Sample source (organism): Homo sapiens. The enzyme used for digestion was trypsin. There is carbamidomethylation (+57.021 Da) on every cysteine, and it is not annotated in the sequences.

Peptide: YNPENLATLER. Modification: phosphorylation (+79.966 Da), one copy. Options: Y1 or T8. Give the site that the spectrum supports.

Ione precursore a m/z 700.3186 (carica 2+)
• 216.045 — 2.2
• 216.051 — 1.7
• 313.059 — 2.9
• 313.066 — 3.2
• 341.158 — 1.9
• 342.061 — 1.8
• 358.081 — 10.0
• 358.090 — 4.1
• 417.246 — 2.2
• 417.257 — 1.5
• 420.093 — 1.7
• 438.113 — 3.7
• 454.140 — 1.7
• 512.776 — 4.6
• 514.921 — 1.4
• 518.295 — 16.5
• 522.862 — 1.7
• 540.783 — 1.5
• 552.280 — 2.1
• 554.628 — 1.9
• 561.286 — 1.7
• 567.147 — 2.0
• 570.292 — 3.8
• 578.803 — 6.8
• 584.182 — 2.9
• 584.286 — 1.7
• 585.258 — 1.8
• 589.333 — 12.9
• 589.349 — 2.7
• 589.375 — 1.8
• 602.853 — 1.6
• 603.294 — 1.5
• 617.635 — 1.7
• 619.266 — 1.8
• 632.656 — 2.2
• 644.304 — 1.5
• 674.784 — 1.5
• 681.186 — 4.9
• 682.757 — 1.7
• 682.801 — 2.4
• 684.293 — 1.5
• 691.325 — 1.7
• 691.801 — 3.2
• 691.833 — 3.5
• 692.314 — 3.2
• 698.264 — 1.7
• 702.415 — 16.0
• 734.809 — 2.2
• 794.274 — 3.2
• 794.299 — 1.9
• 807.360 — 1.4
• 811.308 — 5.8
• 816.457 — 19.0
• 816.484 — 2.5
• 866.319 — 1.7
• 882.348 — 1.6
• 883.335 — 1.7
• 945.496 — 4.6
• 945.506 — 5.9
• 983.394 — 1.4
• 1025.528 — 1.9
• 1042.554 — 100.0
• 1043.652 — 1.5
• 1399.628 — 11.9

Modification site Y1, peptide Y[Phospho]NPENLATLER. Y1, not T8, is consistent with y4 at 518.295, y7 at 816.457 and y9 at 1042.554.

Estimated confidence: secure
Marked peaks: 1042.554 [y9], 816.457 [y7], 518.295 [y4], 702.415 [y6], 589.333 [y5], 1399.628 [precursor], 358.081 [b2], 578.803 [y10 2+], 811.308 [b6], 681.186 [b5-NH3], 945.496 [y8], 512.776 [y9-H2O 2+], 570.292 [y10-NH3 2+], 438.113 [b3-NH3], 691.801 [precursor-NH3 2+], 794.274 [b6-NH3], 584.182 [b4], 216.045 [a1], 417.246 [y3], 567.147 [b4-NH3], 1025.528 [y9-NH3], 882.348 [b7], 983.394 [b8]